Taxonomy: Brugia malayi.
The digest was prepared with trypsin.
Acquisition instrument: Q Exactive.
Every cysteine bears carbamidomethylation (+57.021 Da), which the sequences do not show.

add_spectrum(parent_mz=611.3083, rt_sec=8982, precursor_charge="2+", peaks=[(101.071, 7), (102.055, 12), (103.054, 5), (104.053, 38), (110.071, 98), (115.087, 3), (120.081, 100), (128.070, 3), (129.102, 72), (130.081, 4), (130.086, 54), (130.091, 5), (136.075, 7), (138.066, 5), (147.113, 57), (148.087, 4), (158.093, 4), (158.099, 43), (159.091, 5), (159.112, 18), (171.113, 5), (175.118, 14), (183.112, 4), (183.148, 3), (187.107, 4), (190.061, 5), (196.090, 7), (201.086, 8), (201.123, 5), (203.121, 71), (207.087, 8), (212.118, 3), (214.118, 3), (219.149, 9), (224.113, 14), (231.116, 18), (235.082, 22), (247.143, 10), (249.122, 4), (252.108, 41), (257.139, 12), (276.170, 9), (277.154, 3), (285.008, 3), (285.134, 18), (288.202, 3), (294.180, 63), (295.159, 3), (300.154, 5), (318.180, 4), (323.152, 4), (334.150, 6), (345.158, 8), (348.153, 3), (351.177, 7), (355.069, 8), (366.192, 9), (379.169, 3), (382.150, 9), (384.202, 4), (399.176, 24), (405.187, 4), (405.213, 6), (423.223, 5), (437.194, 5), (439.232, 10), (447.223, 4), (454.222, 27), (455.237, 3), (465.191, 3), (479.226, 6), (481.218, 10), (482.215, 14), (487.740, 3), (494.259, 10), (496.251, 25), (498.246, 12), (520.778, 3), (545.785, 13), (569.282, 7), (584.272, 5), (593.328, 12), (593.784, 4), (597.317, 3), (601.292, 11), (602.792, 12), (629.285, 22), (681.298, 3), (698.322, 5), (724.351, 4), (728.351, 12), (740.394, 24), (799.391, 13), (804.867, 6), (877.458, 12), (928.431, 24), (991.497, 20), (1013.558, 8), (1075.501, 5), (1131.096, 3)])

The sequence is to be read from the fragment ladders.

Neutral mass 1220.602 Da (precursor m/z 611.3083, 2+).

y-ion series, C-terminus onward, starting at 19.018 (water plus a proton):
y1 147.113: +128.095 = K
y2 294.180: +147.067 = F
y3 423.223: +129.043 = E
y4 494.259: +71.036 = A
y5 593.328: +99.069 = V
y6 740.394: +147.066 = F
y7 877.458: +137.064 = H
y8 991.497: +114.039 = N
MH+ - last y ion: 230.11 = tentatively M + V, order unknown

We read the b series from the N-terminus, starting from a proton (1.007):
b2 231.116: +230.109 = tentatively E + T, or M + V, order unknown
b3 345.158: +114.042 = N
b4 482.215: +137.057 = H
b5 629.285: +147.070 = F
b6 728.351: +99.066 = V
b7 799.391: +71.040 = A
b8 928.431: +129.040 = E
b9 1075.501: +147.070 = F
From the last b ion to the whole peptide (MH+, less water): 128.10 = K

Result: <gap 230.109>NHFVAEFK, incomplete where a mass is shown.

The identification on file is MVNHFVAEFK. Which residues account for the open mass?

230.109: MV, 230.109 by calculation
Calculated mass 1220.601 Da; observed 1220.602 Da.

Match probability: 99%
Fragment assignments: [(102.055, "imm E"), (104.053, "imm M"), (110.071, "imm H"), (120.081, "imm F"), (129.102, "y1-H2O"), (130.086, "y1-NH3"), (147.113, "y1"), (171.113, "int VA"), (201.086, "int AE"), (203.121, "a2"), (214.118, "int VN"), (219.149, "int FV-CO"), (224.113, "int NH-CO"), (231.116, "b2"), (247.143, "int FV"), (252.108, "int NH"), (257.139, "int HF-CO"), (276.170, "y2-H2O"), (277.154, "y2-NH3"), (285.134, "int HF"), (294.180, "y2"), (300.154, "int VAE"), (318.180, "int FVA"), (345.158, "b3"), (348.153, "int AEF"), (351.177, "int VNH"), (384.202, "int HFV"), (399.176, "int NHF"), (405.213, "y3-H2O"), (423.223, "y3"), (439.232, "y7^2"), (447.223, "int FVAE"), (454.222, "a4"), (455.237, "int HFVA"), (465.191, "b4-NH3"), (482.215, "b4"), (487.740, "y8-NH3^2"), (494.259, "y4"), (496.251, "y8^2"), (498.246, "int VNHF"), (545.785, "y9^2"), (593.328, "y5"), (601.292, "a5"), (602.792, "p-NH3^2"), (629.285, "b5"), (728.351, "b6"), (740.394, "y6"), (799.391, "b7"), (877.458, "y7"), (928.431, "b8"), (991.497, "y8"), (1075.501, "b9")]